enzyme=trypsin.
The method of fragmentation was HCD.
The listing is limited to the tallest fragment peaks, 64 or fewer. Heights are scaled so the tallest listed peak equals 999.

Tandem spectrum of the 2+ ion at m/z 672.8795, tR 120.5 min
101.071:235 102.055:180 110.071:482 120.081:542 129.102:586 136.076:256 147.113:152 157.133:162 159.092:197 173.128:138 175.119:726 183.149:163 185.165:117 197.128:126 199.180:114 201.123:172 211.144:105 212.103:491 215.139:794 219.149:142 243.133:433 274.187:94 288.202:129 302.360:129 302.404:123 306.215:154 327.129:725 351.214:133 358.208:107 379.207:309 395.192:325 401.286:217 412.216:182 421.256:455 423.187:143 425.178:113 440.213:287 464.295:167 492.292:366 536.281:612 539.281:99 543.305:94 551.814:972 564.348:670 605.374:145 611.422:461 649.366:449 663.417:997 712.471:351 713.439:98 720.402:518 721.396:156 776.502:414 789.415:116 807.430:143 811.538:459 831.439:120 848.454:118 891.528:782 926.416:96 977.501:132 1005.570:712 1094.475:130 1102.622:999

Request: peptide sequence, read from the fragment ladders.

Precursor at m/z 672.8795 and 2+, hence neutral mass 1343.744 Da.

y series read C-terminus first; origin at water plus a proton (19.018):
y1 175.119: +156.101 = R
y2 288.202: +113.083 = L/I
y3 401.286: +113.084 = L/I
y4 564.348: +163.062 = Y
y5 663.417: +99.069 = V
y6 776.502: +113.085 = L/I
y7 891.528: +115.026 = D
y8 1005.570: +114.042 = N
y9 1102.622: +97.052 = P
The gap from the last y ion to the whole peptide (MH+) is 242.13, which corresponds to a gap, perhaps E + L/I, or K + N

Result: {242.13}PNDLVYLLR, incomplete where a mass is shown. Leu and Ile weigh the same, so both are written L.

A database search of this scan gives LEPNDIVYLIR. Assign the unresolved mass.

The gap of 242.13 is LE, calculated 242.127.
Peptide mass: 1343.745 Da (calculated).

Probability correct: 0.99
Peak assignments: 102.06: imm(E); 136.08: imm(Y); 175.12: y1; 212.10: internal-PN; 215.14: a2; 243.13: b2; 288.20: y2; 327.13: internal-PND; 401.29: y3; 440.21: internal-PNDI; 539.28: internal-PNDIV; 543.31: y9-NH3(2+); 551.81: y9(2+); 564.35: y4; 663.42: y5; 776.50: y6; 891.53: y7; 1005.57: y8; 1102.62: y9
Likely interfering peptide: FVKWDDDSTIVTPIILR [z=3] - 611.42: y5; 712.47: y6; 811.54: y7; 1094.48: b9